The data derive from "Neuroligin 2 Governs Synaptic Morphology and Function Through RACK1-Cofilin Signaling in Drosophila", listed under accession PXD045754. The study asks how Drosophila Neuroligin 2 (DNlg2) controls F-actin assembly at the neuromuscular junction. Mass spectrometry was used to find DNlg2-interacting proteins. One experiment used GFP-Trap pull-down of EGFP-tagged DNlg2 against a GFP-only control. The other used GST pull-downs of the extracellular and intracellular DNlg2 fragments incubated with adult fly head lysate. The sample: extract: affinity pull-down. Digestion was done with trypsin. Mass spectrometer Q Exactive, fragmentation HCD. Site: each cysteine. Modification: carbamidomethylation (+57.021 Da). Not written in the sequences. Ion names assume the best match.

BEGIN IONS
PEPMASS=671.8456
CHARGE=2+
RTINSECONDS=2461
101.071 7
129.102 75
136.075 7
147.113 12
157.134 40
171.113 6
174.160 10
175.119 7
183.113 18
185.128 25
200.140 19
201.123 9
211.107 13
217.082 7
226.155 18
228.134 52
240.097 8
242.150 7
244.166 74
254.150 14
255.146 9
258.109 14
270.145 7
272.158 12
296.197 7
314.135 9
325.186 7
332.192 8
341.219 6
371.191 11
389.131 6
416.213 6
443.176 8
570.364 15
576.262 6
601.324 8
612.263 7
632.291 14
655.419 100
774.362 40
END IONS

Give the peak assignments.
Q immonium at 101.071, y(1)-H2O at 129.102, y(1) at 147.113, a(2) at 200.140, b(2)-NH3 at 211.107, y(2)-H2O at 226.155, b(2) at 228.134, y(2) at 244.166, b(3) at 341.219, internal-IEQ at 371.191, internal-SEGD at 389.131, y(4) at 416.213, y(6) at 632.291

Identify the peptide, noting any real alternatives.
INIEQISEGDPK (confidence 0.99)